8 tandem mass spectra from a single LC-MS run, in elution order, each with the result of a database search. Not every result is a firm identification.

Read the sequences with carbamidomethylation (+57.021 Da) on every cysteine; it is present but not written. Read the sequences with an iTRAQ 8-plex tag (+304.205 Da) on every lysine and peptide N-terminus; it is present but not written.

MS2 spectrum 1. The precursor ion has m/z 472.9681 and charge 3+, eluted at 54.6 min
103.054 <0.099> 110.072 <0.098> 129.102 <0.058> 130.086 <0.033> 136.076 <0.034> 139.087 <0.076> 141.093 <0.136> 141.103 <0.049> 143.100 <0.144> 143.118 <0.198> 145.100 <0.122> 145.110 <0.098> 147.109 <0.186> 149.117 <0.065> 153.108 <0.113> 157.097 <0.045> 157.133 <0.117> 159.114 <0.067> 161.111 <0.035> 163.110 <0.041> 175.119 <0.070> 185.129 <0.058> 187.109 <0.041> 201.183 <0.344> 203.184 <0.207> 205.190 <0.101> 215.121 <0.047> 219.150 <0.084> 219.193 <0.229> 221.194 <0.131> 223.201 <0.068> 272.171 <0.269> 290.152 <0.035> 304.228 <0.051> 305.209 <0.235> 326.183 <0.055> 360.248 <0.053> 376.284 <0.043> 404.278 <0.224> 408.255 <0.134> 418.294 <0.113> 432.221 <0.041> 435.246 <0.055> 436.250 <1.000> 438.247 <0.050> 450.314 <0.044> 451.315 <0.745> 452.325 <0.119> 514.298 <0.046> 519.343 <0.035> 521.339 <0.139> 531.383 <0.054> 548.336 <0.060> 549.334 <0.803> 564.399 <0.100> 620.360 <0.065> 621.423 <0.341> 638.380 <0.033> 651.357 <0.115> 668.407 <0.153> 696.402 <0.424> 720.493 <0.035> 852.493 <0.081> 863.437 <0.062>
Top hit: MIFVGIK picked at isotope +1 (very high, 99%)
PTMs: only the fixed ones | Taxon: Homo sapiens
Interpreted peaks: internal VG-CO (129.102); internal VG (157.097); whole tag (305.209); a1 (408.255); b1 (436.250); y1 (451.315); a2 (521.339); b2 (549.334); y2 (564.399); y3 (621.423); a3 (668.407); b3 (696.402); y4 (720.493); b5 (852.493)

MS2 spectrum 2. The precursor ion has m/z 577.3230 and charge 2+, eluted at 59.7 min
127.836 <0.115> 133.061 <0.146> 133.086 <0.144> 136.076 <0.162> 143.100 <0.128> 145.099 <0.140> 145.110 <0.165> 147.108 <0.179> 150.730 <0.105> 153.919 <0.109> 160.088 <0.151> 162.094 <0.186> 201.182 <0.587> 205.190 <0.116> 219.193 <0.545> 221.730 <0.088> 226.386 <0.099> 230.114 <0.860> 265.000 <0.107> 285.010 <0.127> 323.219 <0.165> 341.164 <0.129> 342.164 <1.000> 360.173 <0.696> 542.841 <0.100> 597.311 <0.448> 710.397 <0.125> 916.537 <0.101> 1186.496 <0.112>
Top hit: YEILTPN (high, 90%)
PTMs: only the fixed ones
Interpreted peaks: y1 (133.061); imm Y (136.076); y2 (230.114); b2 (597.311); b3 (710.397)

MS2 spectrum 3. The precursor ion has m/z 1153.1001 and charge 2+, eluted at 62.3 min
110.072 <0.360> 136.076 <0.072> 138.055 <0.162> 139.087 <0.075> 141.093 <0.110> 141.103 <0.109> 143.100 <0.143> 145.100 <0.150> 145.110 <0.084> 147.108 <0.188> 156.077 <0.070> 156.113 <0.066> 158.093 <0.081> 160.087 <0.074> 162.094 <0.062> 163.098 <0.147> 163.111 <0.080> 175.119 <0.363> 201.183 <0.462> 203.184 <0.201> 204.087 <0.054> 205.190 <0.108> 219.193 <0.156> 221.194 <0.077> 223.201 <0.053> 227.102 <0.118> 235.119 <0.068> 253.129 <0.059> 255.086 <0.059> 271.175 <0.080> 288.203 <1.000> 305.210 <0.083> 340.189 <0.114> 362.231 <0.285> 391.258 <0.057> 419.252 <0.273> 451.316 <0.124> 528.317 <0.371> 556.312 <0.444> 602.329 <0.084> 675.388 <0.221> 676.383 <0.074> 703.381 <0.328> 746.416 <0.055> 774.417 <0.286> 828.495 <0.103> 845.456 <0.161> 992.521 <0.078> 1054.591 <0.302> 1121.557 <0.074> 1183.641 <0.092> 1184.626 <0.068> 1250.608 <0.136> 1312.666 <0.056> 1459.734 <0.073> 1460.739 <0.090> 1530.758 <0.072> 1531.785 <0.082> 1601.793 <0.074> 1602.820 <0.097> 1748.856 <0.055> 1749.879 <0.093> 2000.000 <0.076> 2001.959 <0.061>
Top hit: GGHFAAFEEPELLAQDIR picked at isotope +1 (very high, 99%)
PTMs: only the fixed ones | Taxon: Homo sapiens
Interpreted peaks: imm H (110.072); y1-NH3 (158.093); y1 (175.119); internal EP (227.102); y2-NH3 (271.175); y2 (288.203); whole tag (305.210); b1 (362.231); a2 (391.258); b2 (419.252); a3 (528.317); b3 (556.312); y5 (602.329); a4 (675.388); b4 (703.381); b5 (774.417); y7 (828.495); b6 (845.456); b7 (992.521); y9 (1054.591); b8 (1121.557); y10 (1183.641); b9 (1250.608); y11 (1312.666); y12 (1459.734); y12 M+1 (1460.739); y13 (1530.758); y14 (1601.793); y15 (1748.856); b16-NH3 (2000.000)

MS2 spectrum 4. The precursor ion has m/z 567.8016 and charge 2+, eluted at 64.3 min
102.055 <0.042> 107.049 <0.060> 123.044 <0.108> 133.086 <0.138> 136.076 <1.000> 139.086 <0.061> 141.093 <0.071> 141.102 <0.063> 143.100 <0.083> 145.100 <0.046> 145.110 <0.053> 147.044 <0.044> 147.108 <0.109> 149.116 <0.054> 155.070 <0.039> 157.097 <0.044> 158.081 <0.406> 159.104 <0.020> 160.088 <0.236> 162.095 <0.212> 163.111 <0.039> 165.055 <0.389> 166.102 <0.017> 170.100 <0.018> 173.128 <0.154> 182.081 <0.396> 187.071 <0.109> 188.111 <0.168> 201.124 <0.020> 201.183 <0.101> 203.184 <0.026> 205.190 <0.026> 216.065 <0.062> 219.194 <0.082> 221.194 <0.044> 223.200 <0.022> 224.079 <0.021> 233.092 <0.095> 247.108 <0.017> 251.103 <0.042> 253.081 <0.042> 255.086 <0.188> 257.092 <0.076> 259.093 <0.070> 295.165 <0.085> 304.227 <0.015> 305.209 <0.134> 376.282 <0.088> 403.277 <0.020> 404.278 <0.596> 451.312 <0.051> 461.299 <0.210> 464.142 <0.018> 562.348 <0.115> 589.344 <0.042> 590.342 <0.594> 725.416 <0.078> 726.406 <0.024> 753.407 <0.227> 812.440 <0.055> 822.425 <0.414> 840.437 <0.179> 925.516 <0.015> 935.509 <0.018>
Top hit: VGEYSLY (very high, 99%)
PTMs: only the fixed ones | Taxon: Homo sapiens
Interpreted peaks: imm E (102.055); imm Y (136.076); internal SL-CO (173.128); y1 (182.081); internal GE (187.071); internal SL (201.124); internal YS-H2O (233.092); internal YS (251.103); y2 (295.165); whole tag (305.209); a1 (376.282); b1 (404.278); b2 (461.299); a3 (562.348); b3 (590.342); b4 (753.407); a5 (812.440); b5-H2O (822.425); b5 (840.437); b6-H2O (935.509)

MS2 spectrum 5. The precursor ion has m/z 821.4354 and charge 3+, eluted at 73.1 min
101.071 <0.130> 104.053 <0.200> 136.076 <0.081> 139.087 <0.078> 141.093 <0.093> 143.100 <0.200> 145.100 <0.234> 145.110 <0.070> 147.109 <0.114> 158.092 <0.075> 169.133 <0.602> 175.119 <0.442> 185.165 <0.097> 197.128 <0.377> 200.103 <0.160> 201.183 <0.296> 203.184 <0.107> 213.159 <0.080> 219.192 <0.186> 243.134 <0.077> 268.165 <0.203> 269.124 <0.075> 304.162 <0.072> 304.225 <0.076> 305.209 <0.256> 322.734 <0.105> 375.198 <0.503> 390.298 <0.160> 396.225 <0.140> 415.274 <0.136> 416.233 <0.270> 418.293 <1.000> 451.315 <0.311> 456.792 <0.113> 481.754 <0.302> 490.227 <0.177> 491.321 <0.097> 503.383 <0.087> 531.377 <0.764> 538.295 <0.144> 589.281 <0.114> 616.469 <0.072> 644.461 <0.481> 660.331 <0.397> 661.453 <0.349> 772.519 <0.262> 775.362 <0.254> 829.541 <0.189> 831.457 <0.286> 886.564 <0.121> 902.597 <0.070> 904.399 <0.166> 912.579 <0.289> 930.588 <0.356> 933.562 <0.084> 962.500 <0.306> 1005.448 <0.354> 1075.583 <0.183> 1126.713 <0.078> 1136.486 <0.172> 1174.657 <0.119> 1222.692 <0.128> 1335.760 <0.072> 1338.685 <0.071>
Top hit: ILLQGTPVAQMTEDAVDAER picked at isotope +1 (very high, 99%)
PTMs: only the fixed ones | Taxon: Homo sapiens
Interpreted peaks: imm Q (101.071); imm M (104.053); y1-NH3 (158.092); internal PV-CO (169.133); y1 (175.119); internal PV (197.128); internal AQ (200.103); internal PVA (268.165); y2 (304.162); y3 (375.198); a1 (390.298); internal PVAQ (396.225); b1 (418.293); y4 (490.227); a2 (503.383); b2 (531.377); a3 (616.469); b3 (644.461); y6 (660.331); b4 (772.519); y7 (775.362); b5 (829.541); a6 (902.597); y8 (904.399); b6-H2O (912.579); b6 (930.588); y9 (1005.448); b8 (1126.713); y10 (1136.486)

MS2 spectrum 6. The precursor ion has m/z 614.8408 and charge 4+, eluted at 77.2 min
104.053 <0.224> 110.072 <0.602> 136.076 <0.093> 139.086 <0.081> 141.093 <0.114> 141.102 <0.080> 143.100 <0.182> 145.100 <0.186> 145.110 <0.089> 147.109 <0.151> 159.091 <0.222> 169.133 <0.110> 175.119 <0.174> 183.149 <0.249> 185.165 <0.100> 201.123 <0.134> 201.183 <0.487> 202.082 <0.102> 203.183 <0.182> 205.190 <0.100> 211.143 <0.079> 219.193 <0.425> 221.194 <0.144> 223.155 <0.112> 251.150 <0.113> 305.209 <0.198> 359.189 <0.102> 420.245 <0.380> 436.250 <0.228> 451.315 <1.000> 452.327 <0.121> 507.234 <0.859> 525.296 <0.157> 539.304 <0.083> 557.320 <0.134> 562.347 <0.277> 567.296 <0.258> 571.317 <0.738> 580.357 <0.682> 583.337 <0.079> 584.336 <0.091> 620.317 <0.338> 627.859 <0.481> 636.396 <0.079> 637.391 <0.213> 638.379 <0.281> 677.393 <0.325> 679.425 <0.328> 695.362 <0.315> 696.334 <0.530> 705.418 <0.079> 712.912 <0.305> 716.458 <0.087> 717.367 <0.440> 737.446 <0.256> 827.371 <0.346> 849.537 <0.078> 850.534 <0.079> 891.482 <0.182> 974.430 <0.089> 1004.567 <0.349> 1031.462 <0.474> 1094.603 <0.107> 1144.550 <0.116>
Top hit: DFQPVLHLVALNSPLSGGMR picked at isotope +1 (very high, 98%)
PTMs: only the fixed ones | Taxon: Homo sapiens
Interpreted peaks: imm M (104.053); imm H (110.072); y1 (175.119); internal SGG (202.082); y7(2+) (359.189); y5 (507.234); a2 (539.304); b7(2+) (571.317); y6 (620.317); b8(2+) (627.859); b9(2+) (677.393); b3 (695.362); b10(2+) (712.912); y7 (717.367); b5 (891.482); b6 (1004.567)

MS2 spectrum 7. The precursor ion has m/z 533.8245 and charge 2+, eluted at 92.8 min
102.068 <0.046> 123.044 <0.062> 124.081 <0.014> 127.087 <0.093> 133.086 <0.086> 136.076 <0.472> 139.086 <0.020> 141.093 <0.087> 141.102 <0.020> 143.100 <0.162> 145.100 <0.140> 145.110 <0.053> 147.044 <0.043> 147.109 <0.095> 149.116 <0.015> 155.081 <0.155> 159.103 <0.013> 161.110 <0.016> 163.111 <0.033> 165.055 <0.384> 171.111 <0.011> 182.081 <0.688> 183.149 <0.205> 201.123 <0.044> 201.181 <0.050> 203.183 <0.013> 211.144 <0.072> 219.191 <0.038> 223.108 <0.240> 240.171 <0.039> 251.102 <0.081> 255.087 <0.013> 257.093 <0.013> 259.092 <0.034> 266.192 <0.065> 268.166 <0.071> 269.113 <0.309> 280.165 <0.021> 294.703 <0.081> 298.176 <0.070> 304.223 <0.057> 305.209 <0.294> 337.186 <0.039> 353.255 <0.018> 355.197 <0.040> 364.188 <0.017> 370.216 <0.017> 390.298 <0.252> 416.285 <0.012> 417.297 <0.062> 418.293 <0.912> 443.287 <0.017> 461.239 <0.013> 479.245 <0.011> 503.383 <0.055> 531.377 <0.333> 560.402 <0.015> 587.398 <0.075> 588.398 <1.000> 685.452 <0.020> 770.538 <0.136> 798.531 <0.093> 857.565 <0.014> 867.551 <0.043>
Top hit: ILGPLSY (very high, 99%)
PTMs: only the fixed ones | Taxon: Homo sapiens
Interpreted peaks: internal GP-CO (127.087); imm Y (136.076); internal GP (155.081); internal LG (171.111); y1 (182.081); internal PL-CO (183.149); internal LS (201.123); internal PL (211.144); y2-H2O (251.102); internal LGP (268.166); y2 (269.113); internal PLS-H2O (280.165); internal PLS (298.176); whole tag (305.209); internal GPLS (355.197); y3-H2O (364.188); a1 (390.298); b1 (418.293); y4-H2O (461.239); y4 (479.245); a2 (503.383); b2 (531.377); a3 (560.402); b3 (588.398); b4 (685.452); a5 (770.538); b5 (798.531); b6-H2O (867.551)

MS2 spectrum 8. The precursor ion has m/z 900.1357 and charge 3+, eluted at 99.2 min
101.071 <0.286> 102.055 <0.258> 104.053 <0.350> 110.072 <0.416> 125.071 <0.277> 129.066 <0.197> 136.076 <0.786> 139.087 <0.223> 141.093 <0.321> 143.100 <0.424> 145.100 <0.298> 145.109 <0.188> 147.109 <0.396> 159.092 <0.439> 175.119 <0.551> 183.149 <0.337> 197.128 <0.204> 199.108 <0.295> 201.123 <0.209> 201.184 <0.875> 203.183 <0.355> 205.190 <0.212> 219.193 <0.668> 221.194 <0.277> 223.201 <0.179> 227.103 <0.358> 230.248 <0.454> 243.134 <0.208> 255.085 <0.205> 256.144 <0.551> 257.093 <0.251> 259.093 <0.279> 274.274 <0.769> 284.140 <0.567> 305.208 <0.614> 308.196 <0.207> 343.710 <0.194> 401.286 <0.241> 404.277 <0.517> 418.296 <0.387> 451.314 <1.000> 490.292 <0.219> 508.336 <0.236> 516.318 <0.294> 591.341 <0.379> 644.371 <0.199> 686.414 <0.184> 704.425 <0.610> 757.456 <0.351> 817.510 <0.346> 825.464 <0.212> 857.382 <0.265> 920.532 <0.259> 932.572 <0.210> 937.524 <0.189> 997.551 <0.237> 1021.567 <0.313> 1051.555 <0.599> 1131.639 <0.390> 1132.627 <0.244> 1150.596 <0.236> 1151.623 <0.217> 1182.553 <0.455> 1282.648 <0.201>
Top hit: GQTLLEGQPWMETYLQDILR picked at isotope +3 (moderate, 75%); else GQTLLEGQ[+0.9840]PWMETYLQDILR picked at isotope +2 (very low, 20%)
Taxon: Homo sapiens
Interpreted peaks, taking the likeliest candidate: imm Q (101.071); imm E (102.055); imm M (104.053); imm Y (136.076); imm W (159.092); y1 (175.119); y3 (401.286); b2 (490.292); y4 (516.318); b3 (591.341); y5 (644.371); b4-H2O (686.414); b4 (704.425); y6 (757.456); b5 (817.510); y7 (920.532); y8 (1021.567); b8 (1131.639); y9 (1150.596)

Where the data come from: Sample species: Homo sapiens. Sample details: material: uterosacral ligament connective tissue. Proteins were subjected to digestion with trypsin. Run on Q Exactive.